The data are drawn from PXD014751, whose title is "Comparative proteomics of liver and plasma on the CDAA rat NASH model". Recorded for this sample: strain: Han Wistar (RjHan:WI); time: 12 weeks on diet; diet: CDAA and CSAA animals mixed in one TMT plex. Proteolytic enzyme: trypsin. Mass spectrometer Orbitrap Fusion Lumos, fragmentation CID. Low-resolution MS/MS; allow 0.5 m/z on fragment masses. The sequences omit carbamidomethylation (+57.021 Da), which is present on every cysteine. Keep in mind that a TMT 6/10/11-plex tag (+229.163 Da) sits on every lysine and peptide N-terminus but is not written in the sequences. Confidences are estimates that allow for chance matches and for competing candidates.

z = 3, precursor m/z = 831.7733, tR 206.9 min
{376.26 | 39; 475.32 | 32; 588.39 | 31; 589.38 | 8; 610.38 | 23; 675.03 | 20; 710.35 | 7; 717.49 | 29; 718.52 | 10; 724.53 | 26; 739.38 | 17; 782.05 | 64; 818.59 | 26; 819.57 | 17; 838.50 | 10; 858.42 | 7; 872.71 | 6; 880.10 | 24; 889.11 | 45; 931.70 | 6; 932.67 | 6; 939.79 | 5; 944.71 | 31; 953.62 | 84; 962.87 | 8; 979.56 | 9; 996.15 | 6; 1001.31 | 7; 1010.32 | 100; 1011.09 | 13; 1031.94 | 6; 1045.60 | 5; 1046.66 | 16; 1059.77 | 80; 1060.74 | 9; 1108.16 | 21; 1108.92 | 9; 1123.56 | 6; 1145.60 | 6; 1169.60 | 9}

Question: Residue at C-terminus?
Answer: K (lysine).

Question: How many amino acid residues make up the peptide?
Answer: Residue count: 17.

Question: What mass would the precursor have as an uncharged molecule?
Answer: With 1.00728 as the proton mass, (m/z − 1.00728) × 3 = 2492.298 Da.

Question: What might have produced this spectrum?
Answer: IPHFGYCDEVDLTELVK
Assignment confidence: 0.99
Runners-up: -

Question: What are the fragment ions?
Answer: 376.26 y(1) | 475.32 y(2) | 588.39 y(3) | 717.49 y(4) | 818.59 y(5) | 931.70 y(6) | 1046.66 y(7) | 1145.60 y(8) | 610.38 b(8)++ | 675.03 b(9)++ | 782.05 b(11)++ | 838.50 b(12)++ | 889.11 b(13)++ | 953.62 b(14)++ | 1010.32 b(15)++ | 1059.77 b(16)++ | 880.10 b(13)-H2O++ | 724.53 b(10)++ or b(4) | 944.71 b(14)-H2O++ or b(6) | 589.38 y(3) isotope | 718.52 y(4) isotope | 819.57 y(5) isotope

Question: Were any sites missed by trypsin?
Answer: No.